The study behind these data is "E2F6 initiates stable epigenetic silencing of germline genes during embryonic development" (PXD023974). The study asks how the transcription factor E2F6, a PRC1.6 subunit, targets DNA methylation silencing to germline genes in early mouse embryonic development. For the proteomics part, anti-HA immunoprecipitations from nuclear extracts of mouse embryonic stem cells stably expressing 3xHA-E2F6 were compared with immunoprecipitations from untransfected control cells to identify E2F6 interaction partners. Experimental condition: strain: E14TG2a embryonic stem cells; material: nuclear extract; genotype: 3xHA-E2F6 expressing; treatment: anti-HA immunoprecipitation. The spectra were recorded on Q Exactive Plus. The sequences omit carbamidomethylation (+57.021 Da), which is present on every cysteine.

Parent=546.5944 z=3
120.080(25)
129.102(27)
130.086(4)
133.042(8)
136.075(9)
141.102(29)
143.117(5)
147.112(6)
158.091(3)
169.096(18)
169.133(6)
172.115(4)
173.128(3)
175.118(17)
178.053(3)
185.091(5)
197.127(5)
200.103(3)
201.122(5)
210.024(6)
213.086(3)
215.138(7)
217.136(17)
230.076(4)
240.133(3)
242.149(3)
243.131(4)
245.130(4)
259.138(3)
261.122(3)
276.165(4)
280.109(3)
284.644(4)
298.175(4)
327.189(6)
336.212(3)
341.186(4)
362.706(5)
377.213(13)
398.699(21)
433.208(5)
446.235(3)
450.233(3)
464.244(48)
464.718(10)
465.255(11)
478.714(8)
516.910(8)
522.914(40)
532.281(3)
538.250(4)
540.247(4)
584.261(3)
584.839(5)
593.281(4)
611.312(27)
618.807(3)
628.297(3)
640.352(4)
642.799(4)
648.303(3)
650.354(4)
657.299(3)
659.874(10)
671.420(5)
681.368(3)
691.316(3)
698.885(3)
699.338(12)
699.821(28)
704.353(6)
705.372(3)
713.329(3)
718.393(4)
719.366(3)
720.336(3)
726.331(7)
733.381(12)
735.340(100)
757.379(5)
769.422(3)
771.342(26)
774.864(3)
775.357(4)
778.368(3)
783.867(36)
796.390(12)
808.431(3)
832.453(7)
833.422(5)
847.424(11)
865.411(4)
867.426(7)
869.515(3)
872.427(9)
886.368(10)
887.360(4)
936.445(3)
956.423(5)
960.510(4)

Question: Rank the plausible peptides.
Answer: APANRELDCFSTTR
Conf.: very strong

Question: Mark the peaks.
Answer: 735.34 y12²⁺; 464.24 y4; 522.91 y13³⁺; 783.87 y13²⁺; 141.10 a2; 699.82 y11²⁺; 611.31 y5; 771.34 y6; 120.08 imm. F; 169.10 b2; 175.12 y1; 377.21 y3; 465.26 y4 13C; 886.37 y7; 133.04 imm. C(cam); 215.14 internal EL-CO; 726.33 y12-H2O²⁺; 867.43 b8; 276.17 y2; 642.80 y10²⁺; 775.36 y13-NH3²⁺; 243.13 internal EL; 887.36 y7 13C; 681.37 internal PANREL; 240.13 b3; 691.32 y11-NH3²⁺; 158.09 y1-NH3; 446.24 y4-H2O; 259.14 y2-NH3; 774.86 y13-H2O²⁺